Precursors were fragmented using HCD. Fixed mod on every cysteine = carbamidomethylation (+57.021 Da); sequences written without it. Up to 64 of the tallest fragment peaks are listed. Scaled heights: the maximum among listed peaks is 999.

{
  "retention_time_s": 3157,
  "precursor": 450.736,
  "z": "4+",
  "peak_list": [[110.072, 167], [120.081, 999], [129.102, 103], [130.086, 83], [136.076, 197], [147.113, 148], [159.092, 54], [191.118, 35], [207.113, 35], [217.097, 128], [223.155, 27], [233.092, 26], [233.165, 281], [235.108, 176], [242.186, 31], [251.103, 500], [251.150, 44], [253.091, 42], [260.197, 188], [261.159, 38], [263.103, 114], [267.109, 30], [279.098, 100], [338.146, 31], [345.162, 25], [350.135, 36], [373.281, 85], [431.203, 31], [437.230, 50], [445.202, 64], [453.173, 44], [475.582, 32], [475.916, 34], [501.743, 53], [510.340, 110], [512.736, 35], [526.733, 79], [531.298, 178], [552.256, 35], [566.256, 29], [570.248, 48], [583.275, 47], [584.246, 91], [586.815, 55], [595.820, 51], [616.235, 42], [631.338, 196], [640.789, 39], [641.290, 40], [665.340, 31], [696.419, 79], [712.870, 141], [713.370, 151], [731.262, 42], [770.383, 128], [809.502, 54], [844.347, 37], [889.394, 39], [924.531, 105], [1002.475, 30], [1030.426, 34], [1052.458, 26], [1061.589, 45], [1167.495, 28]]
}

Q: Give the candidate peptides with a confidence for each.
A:
1) LFDYAEHDLWHIIK | high, 99%

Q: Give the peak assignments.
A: y1 at 147.113; y2 at 260.197; y3 at 373.281; y4 at 510.340; y5 at 696.419; y6 at 809.502; y7 at 924.531; y8 at 1061.589; y8++ at 531.298; y9++ at 595.820; y10++ at 631.338; y11++ at 712.870; y11+++ at 475.582; y12++ at 770.383; b2 at 261.159; y1-H2O at 129.102; y1-NH3 at 130.086; y2-H2O at 242.186; y9-H2O++ at 586.815; a2 at 233.165; internal YA-CO at 207.113; internal HI-CO at 223.155; internal YA at 235.108; internal DY-CO at 251.103; internal HI at 251.150; internal HD at 253.091; internal FD at 263.103; internal EH at 267.109; internal DY at 279.098; internal AEH at 338.146; internal DYA at 350.135; internal LWH at 437.230; internal AEHD at 453.173; internal HDLW at 552.256; imm(H) at 110.072; imm(F) at 120.081; imm(Y) at 136.076; imm(W) at 159.092; y11+++ isotope at 475.916; y11++ isotope at 713.370

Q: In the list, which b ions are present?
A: b2.

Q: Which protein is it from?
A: Cyclin-dependent kinase 8 (CDK8, P49336), residues 96 to 109; it is shared, with other genes numbering 1.